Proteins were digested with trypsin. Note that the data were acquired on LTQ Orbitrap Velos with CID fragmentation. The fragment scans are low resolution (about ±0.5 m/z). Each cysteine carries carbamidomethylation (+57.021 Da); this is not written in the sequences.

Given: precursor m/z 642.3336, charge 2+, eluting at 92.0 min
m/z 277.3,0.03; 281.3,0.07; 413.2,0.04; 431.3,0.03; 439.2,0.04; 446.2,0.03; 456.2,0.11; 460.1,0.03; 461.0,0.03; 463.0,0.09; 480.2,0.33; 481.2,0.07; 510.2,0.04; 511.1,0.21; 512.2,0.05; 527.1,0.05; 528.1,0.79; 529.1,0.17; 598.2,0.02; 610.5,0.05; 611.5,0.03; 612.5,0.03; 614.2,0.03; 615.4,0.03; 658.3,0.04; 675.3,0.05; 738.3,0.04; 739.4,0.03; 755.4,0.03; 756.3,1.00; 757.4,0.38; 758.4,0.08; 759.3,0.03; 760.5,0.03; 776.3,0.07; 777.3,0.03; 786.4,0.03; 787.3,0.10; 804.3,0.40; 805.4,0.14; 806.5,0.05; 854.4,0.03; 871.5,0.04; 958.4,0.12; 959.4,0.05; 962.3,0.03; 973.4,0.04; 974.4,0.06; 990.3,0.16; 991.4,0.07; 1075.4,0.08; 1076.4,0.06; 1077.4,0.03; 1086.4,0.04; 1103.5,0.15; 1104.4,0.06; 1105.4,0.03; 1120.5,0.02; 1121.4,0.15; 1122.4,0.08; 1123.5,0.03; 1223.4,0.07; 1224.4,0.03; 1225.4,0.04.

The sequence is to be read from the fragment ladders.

Precursor: m/z 642.3336; charge: 2+; neutral mass: 1282.653 Da.

The y series goes from the C-terminus, and its starting value is water plus a proton (19.018):
y? 480.2: +461.2 = an unassigned stretch
y? 756.3: +276.1 = a gap (could be E + F, or E + M(+15.99), or L/I + Y, in either order)
y? 871.5: +115.2 = D
y? 958.4: +86.9 = S
y? 1121.4: +163.0 = Y
Mass difference, last y ion to MH+: 162.3 = an unassigned stretch

b series, N-terminal residue first, counted from a proton (1.007):
b? 413.2: +412.2 = an unassigned stretch
b? 528.1: +114.9 = D
b? 675.3: +147.2 = F
b? 804.3: +129.0 = E
b? 990.3: +186.0 = W
b? 1103.5: +113.2 = L/I
From the end of the b ladder to the whole peptide (MH+, less water): 162.1 = an unassigned stretch

What the steps support is [gap 162.3]YSDFEWL[gap 162.1]; they leave the rest open. L = Leu or Ile.

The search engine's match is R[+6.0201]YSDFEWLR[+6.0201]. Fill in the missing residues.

R[+6.0201] accounts for the 162.3 gap (calc. 162.121).
R[+6.0201] accounts for the 162.1 gap (calc. 162.121).
Total: 1282.650 Da calculated, 1282.653 Da from the precursor.

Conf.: 0.99
Annotation: 413.2 is b3+, 480.2 is y3+, 481.2 is y3+ M+1, 510.2 is b4-H2O+, 511.1 is b4-NH3+, 512.2 is b4-NH3+ M+1, 528.1 is b4+, 529.1 is b4+ M+1, 675.3 is b5+, 738.3 is y5-H2O+, 756.3 is y5+, 757.4 is y5+ M+1, 776.3 is a6+, 786.4 is b6-H2O+, 787.3 is b6-NH3+, 804.3 is b6+, 805.4 is b6+ M+1, 854.4 is y6-NH3+, 871.5 is y6+, 958.4 is y7+, 959.4 is y7+ M+1, 973.4 is b7-NH3+, 990.3 is b7+, 991.4 is b7+ M+1, 1086.4 is b8-NH3+, 1103.5 is b8+, 1121.4 is y8+, 1122.4 is y8+ M+1